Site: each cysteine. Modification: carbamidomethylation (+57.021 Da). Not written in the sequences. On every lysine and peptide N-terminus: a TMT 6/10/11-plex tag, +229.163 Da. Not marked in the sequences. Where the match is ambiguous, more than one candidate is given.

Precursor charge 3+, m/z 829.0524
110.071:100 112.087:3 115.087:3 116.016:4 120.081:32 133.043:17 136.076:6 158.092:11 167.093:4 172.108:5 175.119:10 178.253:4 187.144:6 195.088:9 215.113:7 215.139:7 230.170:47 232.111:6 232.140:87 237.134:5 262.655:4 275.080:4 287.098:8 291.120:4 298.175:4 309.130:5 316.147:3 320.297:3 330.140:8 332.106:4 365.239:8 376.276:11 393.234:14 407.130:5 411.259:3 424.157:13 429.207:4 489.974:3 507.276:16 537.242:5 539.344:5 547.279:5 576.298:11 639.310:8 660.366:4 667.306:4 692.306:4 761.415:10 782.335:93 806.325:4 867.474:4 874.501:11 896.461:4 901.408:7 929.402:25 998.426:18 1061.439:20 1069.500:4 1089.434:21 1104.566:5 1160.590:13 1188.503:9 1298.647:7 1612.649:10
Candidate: YNCDFCVHGNDITLTVDGR, probability 99%
PTMs: only the fixed ones
Molecular formula: C102[13C]4H162N29[15N]O35S2
Calculated mass: 2484.1365 Da
Precursor error: -0.4 ppm
Cleavages seen: 14 of 18
Precursor neutral mass: 2484.135 Da
Residues the ladder does not order: G9-D11, T15-D17
Peak labels:
110.071 100 H immonium
112.087 3 R-NH3 immonium
115.087 3 ?
116.016 4 ?
120.081 32 F immonium
133.043 17 C(cam) immonium
136.076 6 Y immonium
158.092 11 y(1)-NH3
167.093 4 int(HG-CO)
172.108 5 ?
175.119 10 y(1)
178.253 4 ?
187.144 6 int(IT-CO)
195.088 9 int(HG)
215.113 7 y(2)-NH3
215.139 7 int(IT)
230.170 47 intact tag
232.111 6 ?
232.140 87 y(2)
237.134 5 int(VH)
262.655 4 ?
275.080 4 int(NC)
287.098 8 int(GND)
291.120 4 ?
298.175 4 ?
309.130 5 int(HGN)
316.147 3 ?
320.297 3 ?
330.140 8 y(3)-NH3
332.106 4 ?
365.239 8 a(1)
376.276 11 ?
393.234 14 b(1)
407.130 5 ?
411.259 3 ?
424.157 13 int(HGND)
429.207 4 y(4)-NH3
489.974 3 ?
507.276 16 b(2)
537.242 5 ?
539.344 5 ?
547.279 5 y(5)
576.298 11 ?
639.310 8 a(3)
660.366 4 y(6)
667.306 4 b(3)
692.306 4 ?
761.415 10 y(7)
782.335 93 b(4)
806.325 4 b(11)^2+
867.474 4 ?
874.501 11 y(8)
896.461 4 ?
901.408 7 y(16)-NH3^2+
929.402 25 b(5)
998.426 18 ?
1061.439 20 a(6)
1069.500 4 ?
1089.434 21 b(6)
1104.566 5 ?
1160.590 13 y(11)
1188.503 9 b(7)
1298.647 7 ?
1612.649 10 ?

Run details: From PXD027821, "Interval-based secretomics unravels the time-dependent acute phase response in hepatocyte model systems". Biological source: Homo sapiens. Enzymatic digestion was performed using trypsin. Instrument for these spectra: Q Exactive.